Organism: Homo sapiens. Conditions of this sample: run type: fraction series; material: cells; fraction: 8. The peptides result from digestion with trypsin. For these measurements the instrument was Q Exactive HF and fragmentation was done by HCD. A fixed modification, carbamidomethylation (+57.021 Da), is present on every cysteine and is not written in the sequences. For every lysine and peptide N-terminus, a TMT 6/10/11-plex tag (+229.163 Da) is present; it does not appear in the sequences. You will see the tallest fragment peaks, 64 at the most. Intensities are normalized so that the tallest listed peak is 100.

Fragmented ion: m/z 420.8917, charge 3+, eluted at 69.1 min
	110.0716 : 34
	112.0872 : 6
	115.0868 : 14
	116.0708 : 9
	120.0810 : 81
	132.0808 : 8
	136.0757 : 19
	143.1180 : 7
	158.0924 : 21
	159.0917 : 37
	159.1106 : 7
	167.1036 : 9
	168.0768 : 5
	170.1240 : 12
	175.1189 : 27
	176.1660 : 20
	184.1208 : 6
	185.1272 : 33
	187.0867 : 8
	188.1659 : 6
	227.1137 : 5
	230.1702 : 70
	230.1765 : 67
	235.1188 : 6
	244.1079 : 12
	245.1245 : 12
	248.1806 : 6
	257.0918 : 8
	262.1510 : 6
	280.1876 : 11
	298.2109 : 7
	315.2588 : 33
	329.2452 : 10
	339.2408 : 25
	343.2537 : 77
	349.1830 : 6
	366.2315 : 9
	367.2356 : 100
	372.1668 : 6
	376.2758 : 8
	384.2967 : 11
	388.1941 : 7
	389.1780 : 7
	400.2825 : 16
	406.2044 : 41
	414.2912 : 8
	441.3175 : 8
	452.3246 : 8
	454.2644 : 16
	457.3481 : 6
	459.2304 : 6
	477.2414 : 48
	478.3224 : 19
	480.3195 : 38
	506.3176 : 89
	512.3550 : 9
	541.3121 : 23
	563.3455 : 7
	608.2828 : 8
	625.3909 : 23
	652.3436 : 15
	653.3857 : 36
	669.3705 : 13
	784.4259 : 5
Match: IYFMAGSSR, confident
Modifications: only the fixed ones | Elemental formula: C54[13C]4H90N13[15N]O15S | Share of listed intensity explained: 49% | Backbone bonds with an ion: 8 of 8 | Organism: Homo sapiens | Measured neutral mass: 1259.653 Da | Order not shown by the fragments: none
Peak assignments: 112.0872 is imm. R-NH3; 120.0810 is imm. F; 136.0757 is imm. Y; 158.0924 is y(1)-NH3; 175.1189 is y(1); 230.1702 is whole tag; 245.1245 is y(2)-NH3; 262.1510 is y(2); 315.2588 is a(1); 343.2537 is b(1); 349.1830 is y(3); 388.1941 is y(4)-H2O; 389.1780 is y(4)-NH3; 406.2044 is y(4); 459.2304 is y(5)-H2O; 477.2414 is y(5); 478.3224 is a(2); 506.3176 is b(2); 608.2828 is y(6); 625.3909 is a(3); 653.3857 is b(3); 784.4259 is b(4)